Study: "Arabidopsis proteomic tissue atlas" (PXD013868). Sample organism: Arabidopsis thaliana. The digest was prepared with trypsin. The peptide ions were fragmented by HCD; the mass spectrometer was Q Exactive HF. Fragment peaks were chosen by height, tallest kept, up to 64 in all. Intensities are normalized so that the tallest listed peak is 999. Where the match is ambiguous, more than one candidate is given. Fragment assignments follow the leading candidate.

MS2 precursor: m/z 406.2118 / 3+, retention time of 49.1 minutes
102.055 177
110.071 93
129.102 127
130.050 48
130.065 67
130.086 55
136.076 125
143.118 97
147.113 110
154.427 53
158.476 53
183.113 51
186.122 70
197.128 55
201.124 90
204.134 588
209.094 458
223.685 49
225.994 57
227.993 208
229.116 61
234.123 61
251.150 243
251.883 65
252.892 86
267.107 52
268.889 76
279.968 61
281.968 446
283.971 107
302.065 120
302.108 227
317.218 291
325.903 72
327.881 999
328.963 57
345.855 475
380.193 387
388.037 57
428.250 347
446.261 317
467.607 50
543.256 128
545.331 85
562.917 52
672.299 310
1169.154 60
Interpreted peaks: 147.113 y1 +K, 204.134 y2 +G, 317.218 y3 +I, 446.261 y4 +E, 545.331 y5 +V, 251.150 b2 +IH, 380.193 b3 +E, 543.256 b4 +Y, 672.299 b5 +E, 129.102 y1-H2O, 130.086 y1-NH3, 186.122 y2-H2O, 428.250 y4-H2O, 102.055 immonium E, 110.071 immonium H, 136.076 immonium Y
Candidate peptides:
1) IHEYEVEIGK (confidence 99%)
Modifications: none; Matched intensity: 44%; Protein match: Cysteine desulfurase 1, chloroplastic (NFS2, Q93WX6); Protein positions: 350-359; Species: Arabidopsis thaliana; Measured neutral mass: 1215.614 Da